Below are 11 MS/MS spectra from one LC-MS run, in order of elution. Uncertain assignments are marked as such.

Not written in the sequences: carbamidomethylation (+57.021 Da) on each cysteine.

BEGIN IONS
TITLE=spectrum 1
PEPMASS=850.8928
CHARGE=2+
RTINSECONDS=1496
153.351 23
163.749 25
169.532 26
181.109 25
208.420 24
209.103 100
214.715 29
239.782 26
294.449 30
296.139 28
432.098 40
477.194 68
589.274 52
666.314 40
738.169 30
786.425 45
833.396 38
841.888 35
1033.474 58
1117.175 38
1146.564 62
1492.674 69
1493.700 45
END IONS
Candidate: HASQMISNKDEMGPR
Probability: 90%
Molecular formula: C68H113N23O24S2
Mass error: -3.5 ppm
Order not shown by the fragments: H1-A2, Q4-M5, S7-D10, E11-R15
Assigned peaks: 181.109: a2; 209.103: b2; 296.139: b3; 589.274: y5; 841.888: parent-H2O^2; 1033.474: y9; 1146.564: y10; 1492.674: y13

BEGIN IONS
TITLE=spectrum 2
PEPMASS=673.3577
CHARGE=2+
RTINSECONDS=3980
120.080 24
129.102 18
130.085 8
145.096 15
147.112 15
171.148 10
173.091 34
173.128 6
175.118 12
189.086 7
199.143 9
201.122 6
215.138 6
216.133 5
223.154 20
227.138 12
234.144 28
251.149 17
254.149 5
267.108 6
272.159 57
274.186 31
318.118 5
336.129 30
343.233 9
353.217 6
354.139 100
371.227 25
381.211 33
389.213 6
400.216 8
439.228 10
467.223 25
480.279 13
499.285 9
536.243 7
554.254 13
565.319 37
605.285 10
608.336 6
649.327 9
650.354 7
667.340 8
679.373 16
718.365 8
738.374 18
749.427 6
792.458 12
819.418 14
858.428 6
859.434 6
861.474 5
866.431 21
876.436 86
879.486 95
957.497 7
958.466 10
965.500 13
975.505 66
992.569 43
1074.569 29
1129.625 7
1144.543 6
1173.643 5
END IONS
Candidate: SEHISLAQVFSK
Probability: 99%
Molecular formula: C60H96N16O19
Mass error: -2.2 ppm
Order not shown by the fragments: S1-E2
Assigned peaks: 120.080: imm F; 129.102: y1-H2O; 130.085: y1-NH3; 147.112: y1; 173.128: int IS-CO; 189.086: a2; 201.122: int IS; 216.133: y2-H2O; 223.154: int HI-CO; 234.144: y2; 251.149: int HI; 254.149: int SLA-H2O; 267.108: int EH; 272.159: int SLA; 336.129: b3-H2O; 354.139: b3; 381.211: y3; 400.216: int SLAQ; 439.228: a4; 467.223: b4; 480.279: y4; 536.243: b5-H2O; 554.254: b5; 565.319: y10^2; 608.336: y5; 649.327: b6-H2O; 667.340: b6; 679.373: y6; 738.374: b7; 792.458: y7; 861.474: y8-H2O; 866.431: b8; 879.486: y8; 965.500: b9; 992.569: y9; 1129.625: y10

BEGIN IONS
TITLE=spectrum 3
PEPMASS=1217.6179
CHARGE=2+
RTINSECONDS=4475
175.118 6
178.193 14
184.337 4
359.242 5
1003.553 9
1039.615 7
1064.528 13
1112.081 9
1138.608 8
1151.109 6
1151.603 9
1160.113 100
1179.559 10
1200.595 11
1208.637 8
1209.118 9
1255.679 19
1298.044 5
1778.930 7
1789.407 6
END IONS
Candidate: DPSEARPLTPDSEPLYHAVIAR
Probability: 90%
Molecular formula: C107H168N30O35
Mass error: -3.1 ppm
Order not shown by the fragments: P2-E4, A5-R6, P7-P10, S12-E13, P14-V19, I20-A21
Assigned peaks: 175.118: y1; 359.242: y3; 1003.553: y18^2; 1039.615: y9; 1064.528: b10; 1151.109: y21-H2O^2; 1151.603: y10-NH3; 1160.113: y21^2; 1179.559: b11; 1208.637: parent-H2O^2; 1209.118: parent-NH3^2; 1255.679: y11; 1778.930: y16

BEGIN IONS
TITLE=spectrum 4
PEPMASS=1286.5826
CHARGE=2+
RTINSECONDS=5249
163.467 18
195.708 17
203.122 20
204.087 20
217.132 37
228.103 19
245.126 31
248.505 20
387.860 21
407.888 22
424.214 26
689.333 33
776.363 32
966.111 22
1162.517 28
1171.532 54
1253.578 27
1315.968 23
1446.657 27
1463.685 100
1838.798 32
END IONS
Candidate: VMPFSTACNTPLSNFESHQNYK
Probability: 90%
Molecular formula: C112H166N30O36S2
Mass error: -0.6 ppm
Order not shown by the fragments: V1-M2, P3-A7, C8-T10, P11-E16, H18-Q19, N20-K22
Assigned peaks: 203.122: a2; 217.132: int PF-CO; 245.126: int PF; 424.214: y3; 689.333: y5; 776.363: y6; 1162.517: y20-H2O^2; 1171.532: y20^2; 1446.657: y12-NH3; 1463.685: y12; 1838.798: y15

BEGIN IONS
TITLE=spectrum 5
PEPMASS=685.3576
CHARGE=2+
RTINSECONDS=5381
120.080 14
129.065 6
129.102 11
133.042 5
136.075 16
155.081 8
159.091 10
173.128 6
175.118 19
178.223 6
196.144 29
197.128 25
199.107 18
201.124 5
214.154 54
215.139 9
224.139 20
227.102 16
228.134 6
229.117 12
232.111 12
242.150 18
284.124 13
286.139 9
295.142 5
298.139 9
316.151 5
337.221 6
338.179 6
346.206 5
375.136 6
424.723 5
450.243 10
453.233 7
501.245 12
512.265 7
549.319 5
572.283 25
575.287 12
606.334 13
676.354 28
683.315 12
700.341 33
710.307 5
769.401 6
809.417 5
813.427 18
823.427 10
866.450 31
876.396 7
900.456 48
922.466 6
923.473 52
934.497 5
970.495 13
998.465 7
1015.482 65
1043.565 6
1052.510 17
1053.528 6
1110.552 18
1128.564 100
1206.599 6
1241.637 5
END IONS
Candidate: QILDSLQAYYR
Probability: 99%
Molecular formula: C62H96N16O19
Mass error: -2.3 ppm
Order not shown by the fragments: none
Assigned peaks: 136.075: imm Y; 173.128: int SL-CO; 175.118: y1; 201.124: int SL; 214.154: a2; 224.139: b2-H2O; 229.117: int LD; 242.150: b2; 298.139: int LDS-H2O; 316.151: int LDS; 337.221: b3-H2O; 338.179: y2; 453.233: b4-NH3; 501.245: y3; 572.283: y4; 676.354: parent-H2O^2; 683.315: y5-NH3; 700.341: y5; 813.427: y6; 900.456: y7; 998.465: y8-NH3; 1015.482: y8; 1110.552: y9-H2O; 1128.564: y9; 1241.637: y10

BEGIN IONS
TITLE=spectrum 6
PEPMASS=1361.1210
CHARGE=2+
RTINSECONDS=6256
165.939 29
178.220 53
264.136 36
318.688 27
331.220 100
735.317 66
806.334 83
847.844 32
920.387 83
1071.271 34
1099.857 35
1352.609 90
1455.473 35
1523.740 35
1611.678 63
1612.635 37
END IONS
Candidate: GAVAGGLIQDLDNCSVMAVDCEDRR
Probability: 60%
Other candidates: none of these, probability 40%
Assigned peaks: 331.220: y2; 735.317: y5; 806.334: y13^2; 920.387: y15^2; 1352.609: parent-NH3^2

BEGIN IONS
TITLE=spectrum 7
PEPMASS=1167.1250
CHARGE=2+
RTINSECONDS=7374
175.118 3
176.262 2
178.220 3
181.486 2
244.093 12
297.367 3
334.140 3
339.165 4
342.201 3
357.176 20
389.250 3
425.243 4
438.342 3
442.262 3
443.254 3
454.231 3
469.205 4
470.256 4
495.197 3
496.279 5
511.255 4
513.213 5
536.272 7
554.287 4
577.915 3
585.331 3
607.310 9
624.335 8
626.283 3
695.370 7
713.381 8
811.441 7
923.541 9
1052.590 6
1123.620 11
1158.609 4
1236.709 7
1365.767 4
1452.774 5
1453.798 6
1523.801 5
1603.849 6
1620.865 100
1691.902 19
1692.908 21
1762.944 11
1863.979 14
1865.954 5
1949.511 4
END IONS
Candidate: QDLLTAAPASEIAEGLNLHTIR
Probability: 99%
Molecular formula: C101H169N29O34
Mass error: -1.4 ppm
Order not shown by the fragments: Q1-D2, S10-E11, G15-H19, T20-I21
Assigned peaks: 175.118: y1; 244.093: b2; 339.165: b3-H2O; 342.201: int DLL; 357.176: b3; 389.250: y3; 442.262: a4; 470.256: b4; 554.287: b5-NH3; 624.335: b6-H2O; 695.370: b7-H2O; 713.381: b7; 923.541: y8; 1052.590: y9; 1123.620: y10; 1158.609: parent-NH3^2; 1236.709: y11; 1452.774: y13; 1523.801: y14; 1603.849: y15-NH3; 1620.865: y15; 1691.902: y16; 1692.908: y16 isotope; 1762.944: y17; 1863.979: y18

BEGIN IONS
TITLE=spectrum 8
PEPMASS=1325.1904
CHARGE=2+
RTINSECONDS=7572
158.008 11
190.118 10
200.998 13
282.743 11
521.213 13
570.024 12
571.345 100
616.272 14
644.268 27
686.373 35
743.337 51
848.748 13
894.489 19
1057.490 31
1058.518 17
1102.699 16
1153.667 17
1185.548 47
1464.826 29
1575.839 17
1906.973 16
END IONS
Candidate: DYIDHVSQVQPVDGVVLVDPDLVK
Probability: 90%
Molecular formula: C119H189N29O39
Mass error: -1.3 ppm
Order not shown by the fragments: D1-H5, S7-V9, P11-D13, G14-V18, P20-K24
Assigned peaks: 571.345: y5; 616.272: a5; 644.268: b5; 686.373: y6; 743.337: b6; 1057.490: b9; 1153.667: y11; 1185.548: b10; 1464.826: y14; 1575.839: y15-NH3

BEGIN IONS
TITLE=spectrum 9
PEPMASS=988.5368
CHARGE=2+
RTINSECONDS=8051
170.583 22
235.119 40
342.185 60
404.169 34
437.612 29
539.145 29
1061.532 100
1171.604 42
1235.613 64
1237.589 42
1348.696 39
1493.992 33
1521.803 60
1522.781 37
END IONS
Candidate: IPMLPHLLPDITLTCNK
Probability: 60%
Other candidates: none of these, probability 40%
Assigned peaks: 342.185: b3; 1061.532: y9; 1521.803: y13

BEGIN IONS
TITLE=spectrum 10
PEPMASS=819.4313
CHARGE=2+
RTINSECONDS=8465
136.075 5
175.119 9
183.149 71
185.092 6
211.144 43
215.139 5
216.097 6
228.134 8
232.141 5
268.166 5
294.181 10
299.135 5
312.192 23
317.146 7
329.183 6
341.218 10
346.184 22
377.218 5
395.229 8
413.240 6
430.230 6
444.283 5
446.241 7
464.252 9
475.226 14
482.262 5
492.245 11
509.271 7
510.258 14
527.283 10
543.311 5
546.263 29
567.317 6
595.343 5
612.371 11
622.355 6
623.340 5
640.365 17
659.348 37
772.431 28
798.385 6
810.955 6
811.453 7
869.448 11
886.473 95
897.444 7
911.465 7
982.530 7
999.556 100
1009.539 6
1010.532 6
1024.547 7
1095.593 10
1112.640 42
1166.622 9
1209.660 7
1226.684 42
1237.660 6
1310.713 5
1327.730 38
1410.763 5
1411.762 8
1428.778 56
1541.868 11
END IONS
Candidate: SAELAAALLSIYMER
Probability: 90%
Molecular formula: C72H120N18O23S
Mass error: -0.9 ppm
Order not shown by the fragments: S1-L4, S10-E14
Assigned peaks: 136.075: imm Y; 175.119: y1; 798.385: y6; 911.465: y7; 1024.547: y8; 1095.593: y9; 1166.622: y10; 1237.660: y11

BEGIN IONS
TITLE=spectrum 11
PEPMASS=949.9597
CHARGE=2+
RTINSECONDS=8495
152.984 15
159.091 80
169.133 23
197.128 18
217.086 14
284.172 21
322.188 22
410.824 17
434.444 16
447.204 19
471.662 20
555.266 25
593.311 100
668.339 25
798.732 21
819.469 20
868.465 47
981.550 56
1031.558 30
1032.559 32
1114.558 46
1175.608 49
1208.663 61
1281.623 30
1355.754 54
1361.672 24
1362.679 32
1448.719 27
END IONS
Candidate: YTWSWGSPDILPMFAK
Probability: 90%
Molecular formula: C92H127N19O23S
Mass error: -1.3 ppm
Order not shown by the fragments: Y1-W3, G6-S7, P8-D9, P12-K16
Assigned peaks: 159.091: imm W; 447.204: int PMFA; 593.311: y5; 819.469: y7; 1031.558: y9; 1032.559: y9 isotope; 1175.608: y11; 1361.672: y12; 1362.679: y12 isotope; 1448.719: y13

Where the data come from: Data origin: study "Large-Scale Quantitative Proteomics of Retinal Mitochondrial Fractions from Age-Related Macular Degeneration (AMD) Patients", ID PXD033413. Sample organism: Homo sapiens. Sample conditions: material: retinal pigment epithelium, organelle-enriched fraction; clinical group: early AMD (Minnesota Grading System stage 2). enzyme=trypsin. Recorded on Orbitrap Fusion Lumos.